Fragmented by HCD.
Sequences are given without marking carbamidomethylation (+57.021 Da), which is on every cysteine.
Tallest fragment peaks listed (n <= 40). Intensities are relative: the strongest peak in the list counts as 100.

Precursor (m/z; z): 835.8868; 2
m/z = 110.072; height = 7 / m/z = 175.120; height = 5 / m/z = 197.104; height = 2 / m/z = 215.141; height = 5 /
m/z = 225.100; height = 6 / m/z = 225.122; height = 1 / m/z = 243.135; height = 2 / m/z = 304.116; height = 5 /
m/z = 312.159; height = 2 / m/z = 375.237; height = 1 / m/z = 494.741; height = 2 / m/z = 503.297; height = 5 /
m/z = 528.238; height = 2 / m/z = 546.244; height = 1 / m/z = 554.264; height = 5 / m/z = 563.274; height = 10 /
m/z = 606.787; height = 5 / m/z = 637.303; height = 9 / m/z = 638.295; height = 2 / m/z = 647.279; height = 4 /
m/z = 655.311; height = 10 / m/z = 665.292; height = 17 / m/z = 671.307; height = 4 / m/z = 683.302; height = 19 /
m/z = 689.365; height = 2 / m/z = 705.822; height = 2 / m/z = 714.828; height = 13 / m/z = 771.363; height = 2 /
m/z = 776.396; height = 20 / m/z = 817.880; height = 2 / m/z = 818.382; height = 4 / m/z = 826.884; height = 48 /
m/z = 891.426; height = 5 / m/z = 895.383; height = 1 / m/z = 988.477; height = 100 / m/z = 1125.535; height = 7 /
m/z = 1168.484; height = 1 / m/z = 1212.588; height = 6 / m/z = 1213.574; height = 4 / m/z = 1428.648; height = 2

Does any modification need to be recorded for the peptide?
Modifications to report: none.

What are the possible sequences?
ELSESHPDSGEQTVR
Estimated probability: 0.99

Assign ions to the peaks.
imm H 110.072
y1+ 175.120
internal SH-CO 197.104
a2+ 215.141
internal SH 225.100
b2-H2O+ 225.122
b2+ 243.135
internal SES 304.116
b3-H2O+ 312.159
y3+ 375.237
y9++ 494.741
y4+ 503.297
b5-H2O+ 528.238
b5+ 546.244
y10-H2O++ 554.264
y10++ 563.274
y11++ 606.787
a6+ 655.311
b6-H2O+ 665.292
y12++ 671.307
b6+ 683.302
y6+ 689.365
y13-H2O++ 705.822
y13++ 714.828
y14++ 771.363
y7+ 776.396
precursor-H2O++ 826.884
y8+ 891.426
b8+ 895.383
y9+ 988.477
y10+ 1125.535
b11+ 1168.484
y13+ 1428.648

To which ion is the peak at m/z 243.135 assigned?
The ion observed at m/z 243.135 is b2+. It represents the first 2 residues (EL), charge 1+.

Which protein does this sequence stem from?
Platelet-derived growth factor receptor beta (PDGFRB, P09619), residues 421 to 435.

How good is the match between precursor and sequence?
The calculated m/z comes out at 835.8845, for an error of +2.8 ppm.

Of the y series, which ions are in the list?
y1, y3, y4, y6, y7, y8, y9, y10, y11, y12, y13 and y14.